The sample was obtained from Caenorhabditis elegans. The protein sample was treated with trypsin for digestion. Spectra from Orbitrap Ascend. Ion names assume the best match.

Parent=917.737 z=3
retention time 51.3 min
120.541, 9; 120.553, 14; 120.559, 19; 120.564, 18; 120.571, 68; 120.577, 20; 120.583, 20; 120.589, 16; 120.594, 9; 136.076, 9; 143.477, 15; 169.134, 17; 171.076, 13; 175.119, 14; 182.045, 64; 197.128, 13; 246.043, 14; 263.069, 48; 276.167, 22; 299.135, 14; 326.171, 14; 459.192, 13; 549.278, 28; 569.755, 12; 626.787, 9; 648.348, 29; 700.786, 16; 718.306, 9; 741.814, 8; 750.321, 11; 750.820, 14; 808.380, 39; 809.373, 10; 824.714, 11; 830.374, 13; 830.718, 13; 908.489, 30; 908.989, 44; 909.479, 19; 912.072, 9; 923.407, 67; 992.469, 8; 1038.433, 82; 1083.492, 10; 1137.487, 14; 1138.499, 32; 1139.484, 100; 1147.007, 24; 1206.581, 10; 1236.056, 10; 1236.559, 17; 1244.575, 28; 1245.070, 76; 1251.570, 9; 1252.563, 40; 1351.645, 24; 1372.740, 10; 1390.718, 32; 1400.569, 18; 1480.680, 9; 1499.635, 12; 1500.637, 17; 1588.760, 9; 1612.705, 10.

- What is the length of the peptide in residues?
  It has 22 residues.

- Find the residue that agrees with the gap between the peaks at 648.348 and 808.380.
  The step is 160.032; cysteine (C) with carbamidomethylation has residue mass 160.031 and matches it.

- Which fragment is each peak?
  {"immonium Y": 136.076, "int(PV-CO)": 169.134, "y1+": 175.119, "int(PV)": 197.128, "b2+": 263.069, "y2+": 276.167, "int(PVE)": 326.171, "b4+": 459.192, "y4+": 549.278, "y10++": 626.787, "y5+": 648.348, "b11++": 700.786, "int(PVENYD)": 718.306, "b12-NH3++": 741.814, "b12++": 750.321, "b12++ isotope": 750.820, "y6+": 808.380, "y7+": 923.407, "y8+": 1038.433, "y18-NH3++": 1138.499, "y9+": 1139.484, "y18++": 1147.007, "y20-H2O++": 1236.056, "y20-NH3++": 1236.559, "y20++": 1245.070, "y10+": 1252.563, "y11+": 1351.645, "b11+": 1400.569, "y12+": 1480.680, "b12+": 1499.635, "b12+ isotope": 1500.637, "b13+": 1612.705}

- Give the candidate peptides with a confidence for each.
  DM[+15.9949]PVENYDKYEVLTDN[+0.9840]C[+57.0215]VC[+57.0215]ITR
Conf.: 0.99